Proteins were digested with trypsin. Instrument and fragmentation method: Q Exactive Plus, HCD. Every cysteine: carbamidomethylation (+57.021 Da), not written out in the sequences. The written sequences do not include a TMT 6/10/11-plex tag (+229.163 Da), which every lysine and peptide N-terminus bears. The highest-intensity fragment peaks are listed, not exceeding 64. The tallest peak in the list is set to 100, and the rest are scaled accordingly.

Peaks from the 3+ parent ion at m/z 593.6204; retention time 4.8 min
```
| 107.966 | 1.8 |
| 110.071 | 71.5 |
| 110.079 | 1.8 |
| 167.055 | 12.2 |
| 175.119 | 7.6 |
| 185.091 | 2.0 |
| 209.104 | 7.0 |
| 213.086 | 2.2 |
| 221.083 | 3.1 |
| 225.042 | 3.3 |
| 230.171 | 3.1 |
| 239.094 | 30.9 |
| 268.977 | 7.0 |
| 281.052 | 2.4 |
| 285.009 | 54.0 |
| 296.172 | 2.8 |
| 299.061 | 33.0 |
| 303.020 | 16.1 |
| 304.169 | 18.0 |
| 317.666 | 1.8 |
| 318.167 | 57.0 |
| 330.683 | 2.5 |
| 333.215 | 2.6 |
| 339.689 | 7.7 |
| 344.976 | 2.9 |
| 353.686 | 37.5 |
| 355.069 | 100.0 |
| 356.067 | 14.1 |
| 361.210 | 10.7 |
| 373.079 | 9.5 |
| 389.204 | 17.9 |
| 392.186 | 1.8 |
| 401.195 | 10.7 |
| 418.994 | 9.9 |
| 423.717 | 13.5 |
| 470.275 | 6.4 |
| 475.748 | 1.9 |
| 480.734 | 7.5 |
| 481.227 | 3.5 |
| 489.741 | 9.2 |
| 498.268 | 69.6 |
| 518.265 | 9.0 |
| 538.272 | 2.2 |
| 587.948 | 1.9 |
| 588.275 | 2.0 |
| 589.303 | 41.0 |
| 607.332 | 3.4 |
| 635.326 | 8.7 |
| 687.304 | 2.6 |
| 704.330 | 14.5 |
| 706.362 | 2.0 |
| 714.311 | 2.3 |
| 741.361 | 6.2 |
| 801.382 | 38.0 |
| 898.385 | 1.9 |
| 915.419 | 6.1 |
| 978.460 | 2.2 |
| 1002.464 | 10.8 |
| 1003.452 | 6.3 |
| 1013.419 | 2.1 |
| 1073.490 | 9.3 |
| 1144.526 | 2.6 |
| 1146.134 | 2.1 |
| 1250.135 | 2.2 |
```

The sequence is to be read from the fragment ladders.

The uncharged mass of the precursor at m/z 593.6204 (3+) is 1777.839 Da.

y series (read from the C-terminus; start 19.018, water plus a proton):
y1 175.119: +156.101 = R
y 518.265: +343.146 = an unresolved gap
y 589.303: +71.038 = A
y 704.330: +115.027 = D
y 801.382: +97.052 = P
y 915.419: +114.037 = N
y 1002.464: +87.045 = S
y 1073.490: +71.026 = A
y 1144.526: +71.036 = A
Taking the last y ion from MH+ leaves 634.32 = an unresolved gap

b series read N-terminus first; origin at a proton (1.007):
b1 361.210: +360.203 = M with the terminal +229.16
b2 498.268: +137.058 = H
b3 635.326: +137.058 = H
b4 706.362: +71.036 = A

Result: MHHAASNPDA<gap 343.146>R, incomplete where a mass is shown.

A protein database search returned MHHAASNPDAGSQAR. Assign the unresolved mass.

343.146 Da is GSQA, whose residues add up to 343.149.
Calculated mass 1777.848 Da; observed 1777.839 Da.

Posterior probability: 99%
Peak annotations: 110.071 [imm(H)]; 175.119 [y1]; 185.091 [int(PD-CO)]; 209.104 [int(HA)]; 213.086 [int(PD)]; 230.171 [intact tag]; 318.167 [b3^2+]; 333.215 [a1]; 353.686 [b4^2+]; 361.210 [b1]; 389.204 [b5^2+]; 392.186 [y8-H2O^2+]; 401.195 [y8^2+]; 423.717 [b6-H2O^2+]; 470.275 [a2]; 480.734 [b7-H2O^2+]; 481.227 [b7-NH3^2+]; 489.741 [b7^2+]; 498.268 [b2]; 518.265 [y5]; 538.272 [b8^2+]; 587.948 [precursor-NH3^3+]; 589.303 [y6]; 607.332 [a3]; 635.326 [b3]; 687.304 [y7-NH3]; 704.330 [y7]; 706.362 [b4]; 801.382 [y8]; 915.419 [y9]; 1002.464 [y10]; 1073.490 [y11]; 1144.526 [y12]